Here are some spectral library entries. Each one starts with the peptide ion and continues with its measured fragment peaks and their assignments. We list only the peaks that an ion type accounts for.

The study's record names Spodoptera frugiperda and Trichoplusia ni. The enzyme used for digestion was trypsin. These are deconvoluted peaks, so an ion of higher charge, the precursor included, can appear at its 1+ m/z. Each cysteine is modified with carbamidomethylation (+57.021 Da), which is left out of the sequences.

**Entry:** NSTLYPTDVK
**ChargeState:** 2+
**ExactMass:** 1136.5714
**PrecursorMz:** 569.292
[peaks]
559.309 : 100 y5
722.373 : 85 y6
835.457 : 44 y7
936.506 : 41 y8
285.120 : 25 b3-H2O
202.082 : 23 b2
314.135 : 20 internal-PTD
174.087 : 20 a2
246.182 : 18 y2
413.204 : 12 internal-PTDV
136.076 : 10 Imm-Y
398.203 : 10 b4-H2O
704.365 : 7 y6-H2O
187.144 : 7 internal-TL-CO
541.297 : 6 y5-H2O
477.199 : 6 internal-YPTD
303.130 : 6 b3
215.139 : 5 internal-TL
361.208 : 5 y3
147.113 : 5 y1
197.129 : 5 internal-TL-H2O
249.160 : 4 internal-LY-CO
129.102 : 4 y1-H2O
462.257 : 4 y4
184.072 : 2 b2-H2O
286.101 : 2 b3-NH3
416.214 : 2 b4
277.156 : 2 internal-LY
171.113 : 2 internal-PT-CO
199.108 : 2 internal-PT
296.123 : 1 internal-PTD-H2O
Chance of being right: 99%

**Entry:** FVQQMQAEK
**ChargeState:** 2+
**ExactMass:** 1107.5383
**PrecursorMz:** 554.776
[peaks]
120.081 : 100 Imm-F
219.149 : 58 a2
845.382 : 18 y7-NH3
844.398 : 16 y7-H2O
606.291 : 14 y5
347.192 : 14 y3
147.113 : 11 y1
260.106 : 10 internal-QM
862.408 : 9 y7
129.102 : 8 y1-H2O
717.323 : 8 y6-NH3
247.144 : 8 b2
734.350 : 7 y6
258.145 : 7 y2-H2O
388.164 : 7 internal-QQM
475.248 : 6 y4
458.224 : 6 y4-NH3
130.086 : 6 y1-NH3
276.155 : 5 y2
257.124 : 5 internal-QQ
457.241 : 3 y4-H2O
228.134 : 3 internal-VQ
716.332 : 3 y6-H2O
331.143 : 3 internal-MQA
329.145 : 2 internal-QAE
375.202 : 2 b3
460.184 : 2 internal-MQAE
200.103 : 1 internal-QA
Chance of being right: 99%

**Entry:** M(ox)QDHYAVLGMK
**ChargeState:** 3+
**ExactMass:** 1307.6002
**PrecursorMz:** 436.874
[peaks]
136.076 : 100 Imm-Y
448.260 : 94 y4
335.175 : 85 y3
147.113 : 70 y1
618.364 : 55 y6
129.103 : 52 y1-H2O
547.328 : 47 y5
1144.548 : 42 y10-NH3
130.087 : 37 y1-NH3
464.191 : 36 b4-CH4SO
528.190 : 33 b4
278.153 : 26 y2
781.432 : 20 y7
762.293 : 15 b6
459.745 : 13 y8++
171.113 : 13 internal-AV
253.093 : 12 internal-DH
698.292 : 12 b6-CH4SO
270.182 : 12 internal-VLG
143.118 : 8 internal-AV-CO
346.131 : 7 b5++
861.354 : 7 b7
500.190 : 7 a4
517.256 : 6 y9++
627.251 : 5 b5-CH4SO
235.108 : 5 internal-YA
207.113 : 5 internal-YA-CO
260.141 : 5 y2-H2O
381.647 : 5 b6++
327.129 : 5 b3-CH4SO
225.097 : 4 internal-DH-CO
224.633 : 4 y4++
Chance of being right: 99%